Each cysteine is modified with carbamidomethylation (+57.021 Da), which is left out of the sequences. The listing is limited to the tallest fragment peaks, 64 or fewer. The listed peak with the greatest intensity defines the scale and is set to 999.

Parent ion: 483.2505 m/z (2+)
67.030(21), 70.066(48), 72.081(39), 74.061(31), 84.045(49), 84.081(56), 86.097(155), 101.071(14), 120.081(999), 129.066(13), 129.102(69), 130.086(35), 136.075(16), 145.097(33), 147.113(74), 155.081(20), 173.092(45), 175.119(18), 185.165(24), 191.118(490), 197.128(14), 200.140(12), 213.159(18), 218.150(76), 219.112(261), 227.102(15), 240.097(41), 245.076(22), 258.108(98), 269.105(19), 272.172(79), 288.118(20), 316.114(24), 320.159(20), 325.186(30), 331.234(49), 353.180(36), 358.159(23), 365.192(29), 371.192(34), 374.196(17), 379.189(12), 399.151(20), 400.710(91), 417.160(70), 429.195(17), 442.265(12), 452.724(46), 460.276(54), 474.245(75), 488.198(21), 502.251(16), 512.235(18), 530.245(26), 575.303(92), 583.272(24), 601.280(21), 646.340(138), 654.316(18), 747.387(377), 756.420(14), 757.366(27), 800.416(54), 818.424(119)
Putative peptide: FATADEIAK
Assignment confidence: more likely than not, 80%
Alternative assignments: FATADELAK [less likely, 20%]
Leucine and isoleucine cannot be told apart here.
Peak labels (best match): 147.113 (y1) | 218.150 (y2) | 331.234 (y3) | 460.276 (y4) | 575.303 (y5) | 646.340 (y6) | 747.387 (y7) | 374.196 (y7^2+) | 818.424 (y8) | 219.112 (b2) | 320.159 (b3) | 129.102 (y1-H2O) | 130.086 (y1-NH3) | 200.140 (y2-H2O) | 442.265 (y4-H2O) | 365.192 (y7-H2O^2+) | 800.416 (y8-H2O) | 400.710 (y8-H2O^2+) | 191.118 (a2) | 474.245 (parent-H2O^2+) | 145.097 (internal AT-CO) | 155.081 (internal AT-H2O) | 173.092 (internal AT) | 245.076 (internal DE) | 288.118 (internal TAD) | 316.114 (internal ADE) | 358.159 (internal DEI) | 417.160 (internal TADE) | 429.195 (internal ADEI) | 74.061 (immonium T) | 84.045 (immonium E-H2O) | 84.081 (immonium K-NH3) | 86.097 (immonium L/I) | 120.081 (immonium F)

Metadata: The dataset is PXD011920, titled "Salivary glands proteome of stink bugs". Sample details: material: salivary glands (mature females); extract: soluble protein, trypsin digest. Cleaved with trypsin. The mass spectrometer used for acquisition was Q Exactive Plus.